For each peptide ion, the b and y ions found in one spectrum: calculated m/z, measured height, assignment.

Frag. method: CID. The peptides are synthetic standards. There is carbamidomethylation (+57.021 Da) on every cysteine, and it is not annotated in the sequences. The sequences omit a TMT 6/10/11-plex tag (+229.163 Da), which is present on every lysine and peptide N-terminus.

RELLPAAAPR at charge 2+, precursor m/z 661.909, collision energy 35
1148.699 28.0 b9
1051.646 100.0 b8
980.609 29.0 b7
937.547 97.0 y9
909.572 9.0 b6
838.535 6.0 b5
808.504 60.0 y8
741.482 30.0 b4
695.420 19.0 y7
628.398 28.0 b3
582.336 47.0 y6
574.853 38.0 b9^2
526.327 71.0 b8^2
515.314 22.0 b2
490.808 67.0 b7^2
485.283 3.0 y5
469.277 2.0 y9^2
455.290 15.0 b6^2
419.771 5.0 b5^2
414.246 7.0 y4
404.756 2.0 y8^2
386.271 51.0 b1
343.209 8.0 y3
272.172 13.0 y2
243.145 1.0 y5^2

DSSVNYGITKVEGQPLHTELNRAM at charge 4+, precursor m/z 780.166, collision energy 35
1366.690 2.5 y12
1193.641 2.5 y19^2
1181.609 11.4 y10
1166.589 1.3 b9
1112.109 1.3 y18^2
1084.557 6.3 y9
1083.599 5.1 y17^2
1074.091 53.2 b16^2
1065.541 7.6 b8
1027.057 7.6 y16^2
1017.549 7.6 b15^2
990.201 5.1 b23^3
976.533 7.6 y15^2
971.473 38.0 y8
969.023 100.0 b14^2
966.522 2.5 b22^3
952.457 17.7 b7
925.155 3.8 y23^3
914.489 7.6 b21^3
904.993 16.5 b13^2
896.144 7.6 y22^3
895.436 15.2 b6
876.483 41.8 b12^2
867.134 5.1 y21^3
838.780 15.2 b19^3
834.414 48.1 y7
811.961 11.4 b11^2
797.904 5.1 y14^2
795.765 8.9 b18^3
762.427 38.0 b10^2
748.370 81.0 y13^2
741.742 8.9 y18^3
733.366 22.8 y6
732.373 19.0 b5
722.735 5.1 y17^3
685.040 6.3 y16^3
683.848 11.4 y12^2
655.338 2.5 y11^2
651.358 8.9 y15^3
618.330 7.6 b4
604.324 12.7 y5
591.308 13.9 y10^2
542.782 1.3 y9^2
532.272 1.3 y14^3
519.261 5.1 b3
491.239 5.1 y4
486.240 12.7 y8^2
456.235 1.3 y12^3
432.229 1.3 b2
377.197 1.3 y3
367.187 1.3 y6^2
345.197 12.7 b1

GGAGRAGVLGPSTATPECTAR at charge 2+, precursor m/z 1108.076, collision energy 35
1969.996 14.3 b19
1868.949 4.8 b18
1743.881 45.2 y17
1708.918 100.0 b17
1587.780 57.1 y16
1516.742 50.0 y15
1482.823 71.4 b15
1459.721 16.7 y14
1381.775 31.0 b14
1360.653 47.6 y13
1310.738 14.3 b13
1247.568 66.7 y12
1209.690 9.5 b12
1190.547 45.2 y11
1093.494 9.5 y10
1025.605 71.4 b10
1021.020 64.3 b20^2
1006.462 19.0 y9
985.502 28.6 b19^2
968.584 38.1 b9
964.984 11.9 y20^2
936.473 16.7 y19^2
934.978 19.0 b18^2
905.415 28.6 y8
900.955 16.7 y18^2
872.444 7.1 y17^2
855.500 28.6 b8
854.963 16.7 b17^2
834.377 14.3 y7
790.441 11.9 b16^2
756.431 16.7 b7
741.915 23.8 b15^2
733.330 71.4 y6
699.410 11.9 b6
691.391 9.5 b14^2
680.830 4.8 y13^2
655.873 11.9 b13^2
636.277 2.4 y5
628.373 26.2 b5
507.234 69.0 y4
472.272 11.9 b4
415.250 7.1 b3
347.204 4.8 y3

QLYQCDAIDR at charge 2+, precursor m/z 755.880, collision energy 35
1336.641 63.0 b9
1221.614 10.0 b8
1153.531 32.0 y9
1108.529 15.0 b7
1040.447 29.0 y8
1037.492 100.0 b6
922.465 6.0 b5
877.383 8.0 y7
762.435 10.0 b4
749.325 2.0 y6
634.376 21.0 b3
589.294 8.0 y5
577.269 2.0 y9^2
520.727 1.0 y8^2
474.267 98.0 y4
471.313 26.0 b2
439.195 2.0 y7^2
403.230 6.0 y3
375.166 1.0 y6^2
358.229 29.0 b1
290.146 4.0 y2

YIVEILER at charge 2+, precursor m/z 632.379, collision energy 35
1089.639 39.1 b7
960.597 34.8 b6
871.525 43.5 y7
847.513 58.7 b5
758.441 32.6 y6
734.429 100.0 b4
659.372 8.7 y5
605.386 30.4 b3
530.330 67.4 y4
506.318 32.6 b2
417.246 4.3 y3
393.234 37.0 b1
304.162 2.2 y2